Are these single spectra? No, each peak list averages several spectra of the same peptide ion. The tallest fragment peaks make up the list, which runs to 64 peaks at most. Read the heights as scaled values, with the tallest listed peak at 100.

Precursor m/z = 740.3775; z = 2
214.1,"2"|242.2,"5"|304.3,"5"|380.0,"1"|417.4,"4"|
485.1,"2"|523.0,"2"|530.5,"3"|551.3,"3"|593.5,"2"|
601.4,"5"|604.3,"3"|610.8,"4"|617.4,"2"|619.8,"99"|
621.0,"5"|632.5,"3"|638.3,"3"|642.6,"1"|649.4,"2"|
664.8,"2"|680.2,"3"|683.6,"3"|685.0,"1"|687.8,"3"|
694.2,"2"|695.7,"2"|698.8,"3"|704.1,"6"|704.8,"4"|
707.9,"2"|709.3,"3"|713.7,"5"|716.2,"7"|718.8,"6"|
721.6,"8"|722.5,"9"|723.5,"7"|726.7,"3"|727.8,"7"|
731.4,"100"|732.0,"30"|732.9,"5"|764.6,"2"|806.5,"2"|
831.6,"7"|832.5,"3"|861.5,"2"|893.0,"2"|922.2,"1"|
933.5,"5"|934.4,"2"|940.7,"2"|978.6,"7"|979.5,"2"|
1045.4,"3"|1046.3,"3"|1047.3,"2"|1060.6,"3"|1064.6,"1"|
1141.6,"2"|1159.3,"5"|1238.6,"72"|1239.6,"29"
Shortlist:
1. QIPYFDDALIER - 99%
Elemental formula: C68H102N16O21 | Theoretical neutral mass: 1478.7405 Da | Explained intensity: 68% | Bonds covered: 9 of 11 | Protein: Pre-mRNA-splicing factor brr2 (brr2, Q9UT24) | Position in protein: 1998-2009 | Order not fixed by the main ion series: Q1-I2, E11-R12
Assigned peaks: y2 (304.3), y3 (417.4), y4 (530.5), y5 (601.4), y7 (831.6), y8 (978.6), y9 (1141.6), y10 (1238.6), y10²⁺ (619.8), b2 (242.2), b5 (649.4), b6 (764.6), b5-NH3 (632.5), b7-H2O (861.5), b8-NH3 (933.5), parent-H2O²⁺ (731.4), y7 M+1 (832.5), b8-NH3 M+1 (934.4), y8 M+1 (979.5), y10 M+1 (1239.6)

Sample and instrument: The sample derives from Schizosaccharomyces pombe. The peptide ions were fragmented by CID. MS2 resolution: low (0.5 m/z tolerance).